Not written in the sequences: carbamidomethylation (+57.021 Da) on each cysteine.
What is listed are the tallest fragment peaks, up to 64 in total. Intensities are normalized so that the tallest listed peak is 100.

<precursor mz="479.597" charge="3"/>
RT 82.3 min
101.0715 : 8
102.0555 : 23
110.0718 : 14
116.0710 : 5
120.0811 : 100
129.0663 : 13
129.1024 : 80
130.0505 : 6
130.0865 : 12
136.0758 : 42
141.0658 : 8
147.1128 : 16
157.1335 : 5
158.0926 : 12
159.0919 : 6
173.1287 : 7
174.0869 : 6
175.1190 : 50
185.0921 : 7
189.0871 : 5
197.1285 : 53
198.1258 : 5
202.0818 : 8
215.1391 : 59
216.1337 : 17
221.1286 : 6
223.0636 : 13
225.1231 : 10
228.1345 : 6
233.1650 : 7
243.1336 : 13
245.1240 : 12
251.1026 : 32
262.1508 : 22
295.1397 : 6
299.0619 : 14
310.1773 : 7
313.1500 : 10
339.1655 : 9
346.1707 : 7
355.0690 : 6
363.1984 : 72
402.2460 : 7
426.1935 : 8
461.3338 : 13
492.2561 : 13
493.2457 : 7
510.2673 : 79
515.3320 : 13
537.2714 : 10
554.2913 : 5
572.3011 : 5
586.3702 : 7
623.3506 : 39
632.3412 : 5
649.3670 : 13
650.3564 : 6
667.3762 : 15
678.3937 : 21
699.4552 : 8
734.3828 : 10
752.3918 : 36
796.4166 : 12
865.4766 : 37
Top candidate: ELNSKLELFTSR, 99%
Mods: none
Formula: C63H105N17O21
Theoretical neutral mass: 1435.7671 Da
Intensity explained: 58%
Cleavages seen: 8 of 11
Taxon: Homo sapiens
Stretches of unproven order: E1-L2, N3-K5
Ions assigned: 102.0555 -> a1 | 120.0811 -> F immonium | 158.0926 -> y1-NH3 | 174.0869 -> int(NS-CO) | 175.1190 -> y1 | 189.0871 -> int(TS) | 202.0818 -> int(NS) | 215.1391 -> a2 | 216.1337 -> int(SK) | 225.1231 -> b2-H2O | 228.1345 -> int(LN) | 243.1336 -> b2 | 245.1240 -> y2-NH3 | 262.1508 -> y2 | 339.1655 -> b3-H2O | 346.1707 -> y3-NH3 | 363.1984 -> y3 | 426.1935 -> b4-H2O | 492.2561 -> y4-H2O | 510.2673 -> y4 | 554.2913 -> b5-H2O | 572.3011 -> b5 | 623.3506 -> y5 | 667.3762 -> b6-H2O | 734.3828 -> y6-H2O | 752.3918 -> y6 | 796.4166 -> b7-H2O | 865.4766 -> y7

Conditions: Material from Homo sapiens was analysed. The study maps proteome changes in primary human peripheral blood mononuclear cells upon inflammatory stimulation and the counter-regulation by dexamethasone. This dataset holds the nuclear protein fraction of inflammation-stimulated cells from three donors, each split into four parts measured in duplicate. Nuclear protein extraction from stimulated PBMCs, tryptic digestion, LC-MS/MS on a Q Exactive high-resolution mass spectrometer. Sample details: material: peripheral blood mononuclear cells; treatment: inflammatory stimulation; extract: nuclear proteins; method: Q Exactive LC-MS/MS. Proteins were digested with trypsin. The fragments were produced by HCD.